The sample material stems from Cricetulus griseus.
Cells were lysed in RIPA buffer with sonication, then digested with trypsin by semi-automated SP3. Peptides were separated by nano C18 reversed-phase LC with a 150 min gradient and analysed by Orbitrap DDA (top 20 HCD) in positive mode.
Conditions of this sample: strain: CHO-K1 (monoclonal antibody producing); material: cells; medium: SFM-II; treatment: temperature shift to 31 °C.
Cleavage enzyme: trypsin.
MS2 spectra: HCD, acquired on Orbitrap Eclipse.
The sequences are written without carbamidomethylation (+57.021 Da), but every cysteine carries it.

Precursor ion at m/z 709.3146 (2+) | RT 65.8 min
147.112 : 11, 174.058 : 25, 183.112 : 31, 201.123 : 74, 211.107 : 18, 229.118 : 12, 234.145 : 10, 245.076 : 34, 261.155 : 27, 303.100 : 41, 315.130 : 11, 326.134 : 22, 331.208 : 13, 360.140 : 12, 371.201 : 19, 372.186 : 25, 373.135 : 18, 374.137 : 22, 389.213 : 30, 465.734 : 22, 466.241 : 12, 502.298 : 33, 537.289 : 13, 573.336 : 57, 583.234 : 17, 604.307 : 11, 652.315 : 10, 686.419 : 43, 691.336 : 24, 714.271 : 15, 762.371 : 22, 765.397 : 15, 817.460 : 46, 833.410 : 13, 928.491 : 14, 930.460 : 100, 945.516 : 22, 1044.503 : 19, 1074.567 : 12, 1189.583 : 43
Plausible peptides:
#1 [+42.0106]-MEANPAASGTDGVR [90%]
Modifications: acetylation on the N-terminus
Theoretical neutral mass: 1416.6303 Da
Mass error: -11.1 ppm
Bond coverage: 9 of 13
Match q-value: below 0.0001
Species: Cricetulus griseus
Neutral mass: 1416.615 Da
Residues whose order the peaks leave open: G9-D11, G12-R14
Assignments:
y3: 331.208
y6: 604.307
y7: 691.336
y8: 762.371
y9: 833.410
y10: 930.460
y10++: 465.734
y11: 1044.503
b1: 174.058
b2: 303.100
b3: 374.137
internal-EAN: 315.130
Likely also present: EVDEQMLAIQNK/2 at m/z 709.35, with y1 147.112, b2 229.118, y2 261.155, y3 389.213, y4 502.298, y5 573.336, y6 686.419, y7 817.460, y8 945.516, y10 1189.583